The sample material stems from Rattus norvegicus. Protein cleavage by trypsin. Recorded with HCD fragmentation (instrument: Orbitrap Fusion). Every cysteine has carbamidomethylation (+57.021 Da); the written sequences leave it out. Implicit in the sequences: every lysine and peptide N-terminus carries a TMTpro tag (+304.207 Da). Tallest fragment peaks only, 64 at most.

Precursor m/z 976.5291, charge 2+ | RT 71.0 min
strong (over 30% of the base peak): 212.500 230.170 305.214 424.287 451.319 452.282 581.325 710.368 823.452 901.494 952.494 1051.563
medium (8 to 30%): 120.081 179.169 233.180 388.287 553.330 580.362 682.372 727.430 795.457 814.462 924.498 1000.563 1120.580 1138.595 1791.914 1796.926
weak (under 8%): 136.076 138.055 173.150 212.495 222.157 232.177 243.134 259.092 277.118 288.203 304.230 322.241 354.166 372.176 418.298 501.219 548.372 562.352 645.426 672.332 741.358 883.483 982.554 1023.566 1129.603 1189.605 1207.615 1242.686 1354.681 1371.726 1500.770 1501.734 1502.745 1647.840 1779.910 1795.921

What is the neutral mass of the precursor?
The neutral mass is 1951.044 Da, from (m/z − 1.00728) × 2.

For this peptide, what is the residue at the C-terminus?
Residue: lysine (K).

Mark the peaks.
y1 = 451.319, y2 = 580.362, y3 = 727.430, y4 = 814.462, y5 = 901.494, y6 = 1000.563, y7 = 1129.603, y8 = 1242.686, y9 = 1371.726, y10 = 1500.770, b1 = 452.282, b2 = 581.325, b3 = 710.368, b4 = 823.452, b5 = 952.494, b6 = 1051.563, b7 = 1138.595, b10 = 1501.734, y2-H2O = 562.352, y5-H2O = 883.483, y6-H2O = 982.554, b7-H2O = 1120.580, b8-H2O = 1207.615, b9-H2O = 1354.681, a1 = 424.287, a2 = 553.330, a3 = 682.372, a4 = 795.457, a5 = 924.498, a6 = 1023.566, EL internal = 243.134, EE internal = 259.092, FE internal = 277.118, EEL-H2O internal = 354.166, EEL internal = 372.176, EELE internal = 501.219, Imm-F = 120.081, intact tag = 305.214, b10 isotope = 1502.745

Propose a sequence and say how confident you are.
FEELEVSSFEK, 99%

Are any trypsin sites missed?
There are none.

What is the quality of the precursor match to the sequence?
The computed m/z is 976.5291; the error is therefore 0.0 ppm.

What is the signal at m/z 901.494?
m/z 901.494 corresponds to y5, i.e. the last 5 residues (SSFEK), charge 1+.

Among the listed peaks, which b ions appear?
b1, b2, b3, b4, b5, b6, b7 and b10.